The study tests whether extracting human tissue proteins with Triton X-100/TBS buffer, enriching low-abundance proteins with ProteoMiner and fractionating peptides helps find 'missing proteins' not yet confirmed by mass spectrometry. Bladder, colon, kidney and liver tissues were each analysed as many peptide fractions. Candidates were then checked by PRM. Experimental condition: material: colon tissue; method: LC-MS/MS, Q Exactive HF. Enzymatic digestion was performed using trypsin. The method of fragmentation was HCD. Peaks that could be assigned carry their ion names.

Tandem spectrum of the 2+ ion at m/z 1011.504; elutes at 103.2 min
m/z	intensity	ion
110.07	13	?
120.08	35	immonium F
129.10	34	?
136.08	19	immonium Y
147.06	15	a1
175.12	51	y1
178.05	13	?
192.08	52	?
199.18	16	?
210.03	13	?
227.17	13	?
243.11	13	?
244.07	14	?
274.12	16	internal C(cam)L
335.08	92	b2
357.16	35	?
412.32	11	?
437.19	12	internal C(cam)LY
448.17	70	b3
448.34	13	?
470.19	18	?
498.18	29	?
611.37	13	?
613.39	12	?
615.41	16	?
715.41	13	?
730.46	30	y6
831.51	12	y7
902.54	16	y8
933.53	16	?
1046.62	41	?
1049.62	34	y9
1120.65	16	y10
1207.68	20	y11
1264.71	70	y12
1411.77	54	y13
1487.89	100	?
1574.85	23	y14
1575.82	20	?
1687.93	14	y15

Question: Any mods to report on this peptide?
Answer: Yes, the peptide carries carbamylation on the N-terminus and carbamidomethylation on C2.

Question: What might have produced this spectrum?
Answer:
1) (carb)-MC(cam)LYFGSAFATPFLVVR (0.99)

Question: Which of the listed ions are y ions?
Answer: y1, y6, y7, y8, y9, y10, y11, y12, y13, y14 and y15.

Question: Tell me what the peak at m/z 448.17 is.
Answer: Peak at m/z 448.17, assigned b3: the first 3 residues (MCL), charge 1+.

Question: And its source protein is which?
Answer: Cytochrome c oxidase subunit 7C, mitochondrial (COX7C, P15954), residues 41 to 57.